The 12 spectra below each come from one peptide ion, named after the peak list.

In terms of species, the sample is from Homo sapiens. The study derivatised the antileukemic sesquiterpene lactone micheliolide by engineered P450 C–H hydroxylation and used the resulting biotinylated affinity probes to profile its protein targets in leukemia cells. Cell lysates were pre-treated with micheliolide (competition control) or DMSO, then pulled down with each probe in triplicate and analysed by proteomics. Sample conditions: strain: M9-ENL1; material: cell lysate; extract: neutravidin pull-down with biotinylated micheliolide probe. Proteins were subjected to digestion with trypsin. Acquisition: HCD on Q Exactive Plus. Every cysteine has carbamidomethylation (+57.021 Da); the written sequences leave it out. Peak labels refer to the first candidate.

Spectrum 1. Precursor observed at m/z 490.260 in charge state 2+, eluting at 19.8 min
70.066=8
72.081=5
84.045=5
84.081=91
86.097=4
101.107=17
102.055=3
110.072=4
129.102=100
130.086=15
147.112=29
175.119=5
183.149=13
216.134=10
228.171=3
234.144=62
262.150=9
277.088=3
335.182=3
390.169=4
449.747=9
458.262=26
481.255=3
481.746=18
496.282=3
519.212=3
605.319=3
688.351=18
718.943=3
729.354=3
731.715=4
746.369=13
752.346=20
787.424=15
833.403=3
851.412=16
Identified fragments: y1 +K 147.112 | y2 +S 234.144 | y5 +ELE 605.319 | y6 +M[Oxidation] 752.346 | y7 +V 851.412 | b2 +KV 228.171 | b6 746.369 | b7 +S 833.403 | y1-H2O 129.102 | y1-NH3 130.086 | y2-H2O 216.134 | y4-H2O 458.262 | y6-CH4SO 688.351 | b6-NH3 729.354 | a1 101.107 | prec-H2O++ 481.255 | prec-NH3++ 481.746 | internal M[Oxidation]EL 390.169 | internal M[Oxidation]ELE 519.212 | imm V 72.081 | imm E-H2O 84.045 | imm K-NH3 84.081 | imm L/I 86.097 | imm E 102.055
Leading candidate: KVM[Oxidation]ELESK (prob. 0.99)
Modifications: oxidation on M3
Elemental formula: C41H74N10O15S
Theoretical neutral mass: 978.5056 Da
Intensity explained: 86%
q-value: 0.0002
Organism: Homo sapiens

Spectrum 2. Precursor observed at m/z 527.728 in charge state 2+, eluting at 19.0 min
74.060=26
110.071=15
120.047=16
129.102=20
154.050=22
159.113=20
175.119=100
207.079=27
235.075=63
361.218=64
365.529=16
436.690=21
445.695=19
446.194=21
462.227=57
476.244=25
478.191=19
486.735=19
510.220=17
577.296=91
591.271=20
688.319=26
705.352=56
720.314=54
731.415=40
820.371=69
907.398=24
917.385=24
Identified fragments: y1 +R 175.119 | y3 +SV 361.218 | y4 +D 476.244 | y5 +T 577.296 | y6 +Q 705.352 | y7 +D 820.371 | y8 +S 907.398 | b2 +M[Oxidation]S 235.075 | y6-NH3 688.319 | y8-NH3++ 445.695 | a1 120.047 | a2 207.079 | imm T 74.060 | y8-NH3++ 13C 446.194
Leading candidate: M[Oxidation]SDQTDSVR (prob. 0.99)
Modifications: oxidation on M1
Elemental formula: C39H67N13O19S
Theoretical neutral mass: 1053.4397 Da
Intensity explained: 63%
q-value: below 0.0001
Organism: Homo sapiens

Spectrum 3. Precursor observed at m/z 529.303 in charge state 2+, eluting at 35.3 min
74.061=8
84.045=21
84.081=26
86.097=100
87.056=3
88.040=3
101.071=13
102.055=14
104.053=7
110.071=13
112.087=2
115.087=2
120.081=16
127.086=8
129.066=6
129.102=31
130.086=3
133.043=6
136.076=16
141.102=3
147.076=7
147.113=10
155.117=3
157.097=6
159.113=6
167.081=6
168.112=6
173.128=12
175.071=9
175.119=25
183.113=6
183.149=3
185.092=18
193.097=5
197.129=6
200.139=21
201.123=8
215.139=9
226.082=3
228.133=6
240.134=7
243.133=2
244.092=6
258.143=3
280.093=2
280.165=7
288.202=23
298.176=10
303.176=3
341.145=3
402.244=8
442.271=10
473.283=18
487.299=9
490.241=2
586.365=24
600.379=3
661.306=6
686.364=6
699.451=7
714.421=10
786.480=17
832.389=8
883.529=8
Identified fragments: y1 +R 175.119 | y2 +Q 303.176 | y3 +V 402.244 | y4 +A 473.283 | y5 +L 586.365 | y6 +I 699.451 | y7 +S 786.480 | y8 +P 883.529 | y8++ 442.271 | b2 +SS 175.071 | b4-H2O 341.145 | a2 147.076 | internal PSI-H2O 280.165 | internal PSI 298.176 | imm Q-NH3 84.045 | imm L/I 86.097 | imm Q 101.071 | imm R-NH3 112.087
Leading candidate: SSPSILAVQR (prob. 0.99)
Modifications: none
Elemental formula: C45H80N14O15
Theoretical neutral mass: 1056.5928 Da
Intensity explained: 43%
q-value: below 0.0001
Organism: Homo sapiens

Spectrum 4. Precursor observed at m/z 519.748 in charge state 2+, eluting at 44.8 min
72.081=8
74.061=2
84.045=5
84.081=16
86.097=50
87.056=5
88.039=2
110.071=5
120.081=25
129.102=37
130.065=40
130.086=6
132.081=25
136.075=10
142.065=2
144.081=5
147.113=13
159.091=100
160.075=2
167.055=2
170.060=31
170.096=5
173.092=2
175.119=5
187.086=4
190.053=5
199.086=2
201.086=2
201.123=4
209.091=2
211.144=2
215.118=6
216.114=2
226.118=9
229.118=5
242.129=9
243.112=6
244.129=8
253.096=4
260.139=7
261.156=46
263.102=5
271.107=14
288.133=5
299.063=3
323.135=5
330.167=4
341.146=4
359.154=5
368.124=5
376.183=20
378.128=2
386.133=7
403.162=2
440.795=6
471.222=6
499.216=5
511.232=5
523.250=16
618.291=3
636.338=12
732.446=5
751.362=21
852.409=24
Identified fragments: y1 +K 147.113 | y2 +N 261.156 | y3 +D 376.183 | y4 +F 523.250 | y5 +L 636.338 | y6 +D 751.362 | y7 +T 852.409 | b2 +WT 288.133 | b3 +D 403.162 | y1-H2O 129.102 | y1-NH3 130.086 | y2-NH3 244.129 | y3-NH3 359.154 | a2 260.139 | prec-NH3++ 511.232 | internal DL-CO 201.123 | internal DL 229.118 | internal FD 263.102 | internal TDL 330.167 | imm T 74.061 | imm K-NH3 84.081 | imm L/I 86.097 | imm N 87.056 | imm D 88.039 | imm F 120.081 | imm W 159.091
Leading candidate: WTDLFDNK (prob. 0.99)
Modifications: none
Elemental formula: C48H67N11O15
Theoretical neutral mass: 1037.4818 Da
Intensity explained: 63%
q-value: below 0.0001
Organism: Homo sapiens

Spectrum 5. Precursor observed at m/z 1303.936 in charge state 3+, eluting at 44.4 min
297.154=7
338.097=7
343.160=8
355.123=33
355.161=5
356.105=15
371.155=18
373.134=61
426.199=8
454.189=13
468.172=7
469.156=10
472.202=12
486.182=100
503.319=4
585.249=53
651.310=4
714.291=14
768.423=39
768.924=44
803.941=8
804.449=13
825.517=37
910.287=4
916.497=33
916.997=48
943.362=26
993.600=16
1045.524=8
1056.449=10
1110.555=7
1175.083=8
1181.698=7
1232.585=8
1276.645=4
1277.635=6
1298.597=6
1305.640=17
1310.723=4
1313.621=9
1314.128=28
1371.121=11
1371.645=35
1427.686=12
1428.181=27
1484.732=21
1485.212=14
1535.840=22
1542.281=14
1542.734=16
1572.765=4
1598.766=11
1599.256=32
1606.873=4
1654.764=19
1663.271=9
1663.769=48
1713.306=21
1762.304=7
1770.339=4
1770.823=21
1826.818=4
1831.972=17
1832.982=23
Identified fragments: y4 503.319 | y7 +PPK 825.517 | y9 +PA 993.600 | y11 +ST 1181.698 | y12 +E 1310.723 | y14 +PQ 1535.840 | y14++ 768.423 | y15 +A 1606.873 | y15++ 803.941 | y17 +PQ 1831.972 | y17++ 916.497 | y19++ +EE 1045.524 | y23++ 1313.621 | y24++ +D 1371.121 | y25++ +L 1427.686 | y28++ +NDL 1598.766 | y29++ +E 1663.271 | y31++ +DV 1770.339 | b3 +[Acetyl]-AEQ 371.155 | b4 +D 486.182 | b5 +V 585.249 | b6 +E 714.291 | b8 +ND 943.362 | b9 +L 1056.449 | y29-NH3++ 1654.764 | b4-H2O 468.172 | b4-NH3 469.156 | a3 343.160 | internal PQA 297.154 | internal EQD-H2O 355.123 | internal EPQ 355.161 | internal EQD 373.134 | internal EPQA 426.199 | internal EQDV 472.202 | internal PQAPQE 651.310 | y14++ 13C 768.924 | y15++ 13C 804.449 | y17++ 13C 916.997 | y25++ 13C 1428.181 | y28++ 13C 1599.256 | y17 13C 1832.982
Leading candidate: [Acetyl]-AEQDVENDLLDYDEEEEPQAPQESTPAPPKKDIK (prob. 0.99)
Modifications: acetylation on the N-terminus
Elemental formula: C167H257N41O67
Theoretical neutral mass: 3908.7963 Da
Intensity explained: 72%
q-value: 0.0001
Organism: Homo sapiens

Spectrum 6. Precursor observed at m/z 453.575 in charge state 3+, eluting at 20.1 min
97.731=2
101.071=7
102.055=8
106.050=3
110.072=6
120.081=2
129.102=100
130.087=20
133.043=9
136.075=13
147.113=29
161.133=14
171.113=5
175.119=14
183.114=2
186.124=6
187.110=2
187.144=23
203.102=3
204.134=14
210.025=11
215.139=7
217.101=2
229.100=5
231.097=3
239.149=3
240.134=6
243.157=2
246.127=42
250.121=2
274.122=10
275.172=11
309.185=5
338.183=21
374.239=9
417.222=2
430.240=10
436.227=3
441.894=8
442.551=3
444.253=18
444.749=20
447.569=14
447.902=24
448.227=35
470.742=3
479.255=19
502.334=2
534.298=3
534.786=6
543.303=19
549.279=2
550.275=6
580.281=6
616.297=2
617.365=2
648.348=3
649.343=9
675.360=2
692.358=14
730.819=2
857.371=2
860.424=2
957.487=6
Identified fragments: y1 +K 147.113 | y2 +G 204.134 | y3 +A 275.172 | y4 +V 374.239 | y5 +K 502.334 | y6 +D 617.365 | y6++ 309.185 | y9 +PNE 957.487 | y9++ 479.255 | y10++ +K 543.303 | b2 +CI 274.122 | b7 857.371 | y1-H2O 129.102 | y1-NH3 130.087 | y2-H2O 186.124 | y2-NH3 187.110 | y5-NH3++ 243.157 | y9-NH3++ 470.742 | y10-H2O++ 534.298 | y10-NH3++ 534.786 | a1 133.043 | a2 246.127 | prec-H2O+++ 447.569 | prec-NH3+++ 447.902 | imm E 102.055
Leading candidate: CIKPNEDKVAGK (prob. 0.99)
Modifications: only the fixed ones
Elemental formula: C57H99N17O19S
Theoretical neutral mass: 1357.7024 Da
Intensity explained: 55%
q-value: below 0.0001
Organism: Homo sapiens

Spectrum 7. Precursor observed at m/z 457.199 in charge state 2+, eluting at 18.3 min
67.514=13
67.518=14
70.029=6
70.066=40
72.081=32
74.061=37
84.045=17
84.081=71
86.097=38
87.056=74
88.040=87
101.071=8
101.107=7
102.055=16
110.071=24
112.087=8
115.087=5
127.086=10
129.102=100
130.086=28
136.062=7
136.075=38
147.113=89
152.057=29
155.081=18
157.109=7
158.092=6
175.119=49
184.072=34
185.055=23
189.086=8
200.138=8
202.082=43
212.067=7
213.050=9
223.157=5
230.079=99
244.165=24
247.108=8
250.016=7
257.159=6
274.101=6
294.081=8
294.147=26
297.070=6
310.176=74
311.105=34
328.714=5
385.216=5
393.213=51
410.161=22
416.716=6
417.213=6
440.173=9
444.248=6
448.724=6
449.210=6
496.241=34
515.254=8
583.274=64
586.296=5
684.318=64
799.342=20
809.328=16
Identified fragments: y1 +K 147.113 | y2 +Y 310.176 | y4 +GE 496.241 | y5 +S 583.274 | y6 +T 684.318 | y7 +D 799.342 | b2 +ND 230.079 | y1-H2O 129.102 | y1-NH3 130.086 | b2-H2O 212.067 | b2-NH3 213.050 | a1 87.056 | a2 202.082 | imm T 74.061 | imm E-H2O 84.045 | imm K-NH3 84.081 | imm D 88.040 | imm K 101.107 | imm E 102.055 | imm Y 136.075
Leading candidate: NDTSGEYK (prob. 0.99)
Modifications: none
Elemental formula: C37H56N10O17
Theoretical neutral mass: 912.3825 Da
Intensity explained: 60%
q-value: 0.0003
Organism: Homo sapiens

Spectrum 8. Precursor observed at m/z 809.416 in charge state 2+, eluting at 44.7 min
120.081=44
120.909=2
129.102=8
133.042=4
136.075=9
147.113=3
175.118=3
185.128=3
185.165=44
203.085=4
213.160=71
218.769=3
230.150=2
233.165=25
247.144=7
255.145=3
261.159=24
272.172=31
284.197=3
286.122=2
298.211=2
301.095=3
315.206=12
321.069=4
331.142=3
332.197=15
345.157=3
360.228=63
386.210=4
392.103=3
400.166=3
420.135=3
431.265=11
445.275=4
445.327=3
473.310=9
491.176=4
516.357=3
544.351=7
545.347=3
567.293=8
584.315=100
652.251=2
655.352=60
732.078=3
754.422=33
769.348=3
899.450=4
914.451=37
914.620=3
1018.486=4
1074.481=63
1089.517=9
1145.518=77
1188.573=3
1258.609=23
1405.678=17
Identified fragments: y1 +R 175.118 | y2 +P 272.172 | y3 +N 386.210 | y5 +PT 584.315 | y6 +A 655.352 | y7 +V 754.422 | y8 +C 914.451 | y9 +C 1074.481 | y10 +A 1145.518 | y11 +L 1258.609 | y12 +F 1405.678 | b2 +LV 213.160 | b3 +F 360.228 | b4 +L 473.310 | b5 +A 544.351 | y2-NH3 255.145 | y5-NH3 567.293 | a2 185.165 | a5 516.357 | internal LA 185.128 | internal FL-CO 233.165 | internal VF 247.144 | internal FL 261.159 | internal CC 321.069 | internal CVA 331.142 | internal FLA 332.197 | internal LAC 345.157 | internal ACC 392.103 | internal CCV 420.135 | internal VFLA 431.265 | internal ACCV 491.176 | imm F 120.081 | imm C(cam) 133.042
Leading candidate: LVFLACCVAPTNPR (prob. 0.99)
Modifications: only the fixed ones
Elemental formula: C71H116N20O19S2
Theoretical neutral mass: 1616.8167 Da
Intensity explained: 89%
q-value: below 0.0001
Organism: Homo sapiens

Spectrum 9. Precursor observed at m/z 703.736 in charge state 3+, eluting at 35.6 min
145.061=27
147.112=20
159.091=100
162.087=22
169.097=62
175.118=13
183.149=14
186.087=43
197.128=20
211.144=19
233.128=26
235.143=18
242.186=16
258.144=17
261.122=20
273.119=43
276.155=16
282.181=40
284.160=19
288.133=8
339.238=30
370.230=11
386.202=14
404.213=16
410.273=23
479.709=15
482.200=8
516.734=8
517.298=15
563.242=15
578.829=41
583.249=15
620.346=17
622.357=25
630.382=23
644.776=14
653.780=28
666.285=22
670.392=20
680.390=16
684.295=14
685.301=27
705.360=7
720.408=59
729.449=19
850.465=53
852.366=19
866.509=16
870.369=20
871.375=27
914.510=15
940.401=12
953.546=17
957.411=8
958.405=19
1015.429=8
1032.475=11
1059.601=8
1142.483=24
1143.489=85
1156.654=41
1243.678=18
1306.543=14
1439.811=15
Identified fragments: y1 +K 147.112 | y2 +E 276.155 | y3 +Q 404.213 | y4 +I 517.298 | y5 +L 630.382 | y6 +V 729.449 | y9 +SDK 1059.601 | y10 +P 1156.654 | y10++ 578.829 | y11 +S 1243.678 | y13 +PV 1439.811 | y13++ 720.408 | y15++ +PY 850.465 | y16++ +K 914.510 | b2 +AP 169.097 | b3 +L 282.181 | b4 +K 410.273 | b6 +PY 670.392 | b8 +PV 866.509 | b9 +S 953.546 | y2-H2O 258.144 | y3-H2O 386.202 | b4-NH3++ 197.128 | internal PL-CO 183.149 | internal PL 211.144 | internal PY-CO 233.128 | internal LK 242.186 | internal PY 261.122 | internal PVS 284.160 | internal PLK 339.238
Leading candidate: APLKPYPVSPSDKVLIQEK (prob. 0.99)
Modifications: none
Elemental formula: C98H161N23O28
Theoretical neutral mass: 2108.1881 Da
Intensity explained: 49%
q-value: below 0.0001
Organism: Homo sapiens

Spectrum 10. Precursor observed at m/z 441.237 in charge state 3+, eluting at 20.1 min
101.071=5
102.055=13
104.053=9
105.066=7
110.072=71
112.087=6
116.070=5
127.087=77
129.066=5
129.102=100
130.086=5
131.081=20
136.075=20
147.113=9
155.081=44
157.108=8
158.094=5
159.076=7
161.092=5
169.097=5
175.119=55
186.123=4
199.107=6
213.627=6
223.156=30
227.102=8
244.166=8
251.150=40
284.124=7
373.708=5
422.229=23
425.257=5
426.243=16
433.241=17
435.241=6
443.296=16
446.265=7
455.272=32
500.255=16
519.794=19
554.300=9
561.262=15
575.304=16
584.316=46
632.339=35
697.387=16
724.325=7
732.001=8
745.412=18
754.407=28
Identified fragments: y1 +R 175.119 | y7++ 455.272 | y8++ +E 519.794 | y9++ +E 584.316 | y10+++ +P 422.229 | b2 +GP 155.081 | b3 +E 284.124 | y1-H2O 157.108 | y1-NH3 158.094 | y7-H2O++ 446.265 | y9-H2O++ 575.304 | a2 127.087 | imm E 102.055 | imm R-NH3 112.087
Leading candidate: GPEEPERPVRR (prob. 0.90)
Modifications: none
Elemental formula: C55H92N20O18
Theoretical neutral mass: 1320.6898 Da
Intensity explained: 38%
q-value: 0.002
Organism: Homo sapiens

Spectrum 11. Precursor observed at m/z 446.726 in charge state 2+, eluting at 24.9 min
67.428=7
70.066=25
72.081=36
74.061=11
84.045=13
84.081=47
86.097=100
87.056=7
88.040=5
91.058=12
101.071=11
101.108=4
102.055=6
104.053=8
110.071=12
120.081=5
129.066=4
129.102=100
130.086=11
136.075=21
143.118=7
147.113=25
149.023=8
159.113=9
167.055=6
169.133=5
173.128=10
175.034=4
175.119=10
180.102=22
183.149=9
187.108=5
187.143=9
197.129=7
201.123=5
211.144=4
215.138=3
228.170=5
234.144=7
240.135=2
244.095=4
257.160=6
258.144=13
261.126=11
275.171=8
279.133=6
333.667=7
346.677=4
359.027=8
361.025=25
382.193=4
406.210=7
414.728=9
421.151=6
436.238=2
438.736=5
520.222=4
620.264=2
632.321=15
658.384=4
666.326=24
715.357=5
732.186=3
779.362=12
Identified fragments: y1 +K 147.113 | y2 +Q 275.171 | y5 +EID 632.321 | y6 +M[Oxidation] 779.362 | b2 +LM[Oxidation] 261.126 | y1-H2O 129.102 | y1-NH3 130.086 | y2-H2O 257.160 | y2-NH3 258.144 | y6-CH4SO 715.357 | b2-CH4SO 197.129 | prec-CH4SO++ 414.728 | imm E-H2O 84.045 | imm K-NH3 84.081 | imm L/I 86.097 | imm D 88.040 | imm Q 101.071 | imm K 101.108 | imm E 102.055 | imm M 104.053
Leading candidate: LM[Oxidation]EIDQK (prob. 0.95)
Modifications: oxidation on M2
Elemental formula: C37H65N9O14S
Theoretical neutral mass: 891.4372 Da
Intensity explained: 52%
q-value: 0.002
Organism: Homo sapiens

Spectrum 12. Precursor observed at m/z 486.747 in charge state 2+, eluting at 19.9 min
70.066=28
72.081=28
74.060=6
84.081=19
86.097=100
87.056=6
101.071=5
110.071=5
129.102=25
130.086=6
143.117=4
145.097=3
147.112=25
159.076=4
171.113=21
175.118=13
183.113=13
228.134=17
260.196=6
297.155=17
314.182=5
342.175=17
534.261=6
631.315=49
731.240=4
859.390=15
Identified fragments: y1 +R 175.118 | y5 534.261 | y6 +P 631.315 | y9 +GGN 859.390 | b2 +LG 171.113 | b3 +G 228.134 | b4 +N 342.175 | a2 143.117 | a4 314.182 | internal GT 159.076 | imm P 70.066 | imm T 74.060 | imm L/I 86.097 | imm N 87.056
Leading candidate: LGGNPGTNSR (prob. 0.99)
Modifications: none
Elemental formula: C38H65N15O15
Theoretical neutral mass: 971.4785 Da
Intensity explained: 65%
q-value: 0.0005
Organism: Homo sapiens